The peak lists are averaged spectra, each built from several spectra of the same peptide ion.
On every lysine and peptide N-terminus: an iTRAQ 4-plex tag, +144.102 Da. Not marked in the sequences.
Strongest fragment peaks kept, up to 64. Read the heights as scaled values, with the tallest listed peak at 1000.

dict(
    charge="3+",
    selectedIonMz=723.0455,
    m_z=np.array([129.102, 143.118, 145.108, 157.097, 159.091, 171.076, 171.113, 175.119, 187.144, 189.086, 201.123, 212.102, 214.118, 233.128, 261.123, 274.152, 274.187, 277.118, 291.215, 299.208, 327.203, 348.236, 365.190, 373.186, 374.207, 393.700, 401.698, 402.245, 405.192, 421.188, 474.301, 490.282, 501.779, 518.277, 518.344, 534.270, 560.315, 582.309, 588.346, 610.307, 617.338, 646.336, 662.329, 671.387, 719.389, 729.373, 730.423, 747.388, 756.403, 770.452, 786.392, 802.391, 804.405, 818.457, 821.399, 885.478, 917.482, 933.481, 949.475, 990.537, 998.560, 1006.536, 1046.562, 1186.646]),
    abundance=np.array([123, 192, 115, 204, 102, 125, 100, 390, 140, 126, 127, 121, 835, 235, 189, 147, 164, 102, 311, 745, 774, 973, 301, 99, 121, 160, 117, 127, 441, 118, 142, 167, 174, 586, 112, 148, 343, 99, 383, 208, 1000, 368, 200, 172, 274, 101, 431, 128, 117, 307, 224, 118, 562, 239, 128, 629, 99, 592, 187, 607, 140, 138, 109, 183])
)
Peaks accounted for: 175.119 -> y1, 274.187 -> y2, 474.301 -> y4, 588.346 -> y5, 949.475 -> y8, 582.309 -> y10++, 274.152 -> b1, 405.192 -> b2, 518.277 -> b3, 646.336 -> b4, 747.388 -> b5, 804.405 -> b6, 917.482 -> b7, 671.387 -> y6-CH4SO, 770.452 -> y7-CH4SO, 885.478 -> y8-CH4SO, 998.560 -> y9-CH4SO, 1186.646 -> y11-CH4SO, 729.373 -> b5-H2O, 786.392 -> b6-H2O, 490.282 -> a3, 719.389 -> a5, 373.186 -> MIQ internal, 145.108 -> tag ion
Peptide candidates:
  EMIQTGISTIDVM(+15.99)NSIVR (near certain)
Chemical formula: C88[13C]3H159N24[15N]O31S2
Theoretical neutral mass: 2166.1146 Da
Residues whose order the peaks leave open: T9-I10, D11-M13, S15-I16

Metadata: Sampled organism(s): Plasmodium falciparum. Which fragmentation method? HCD.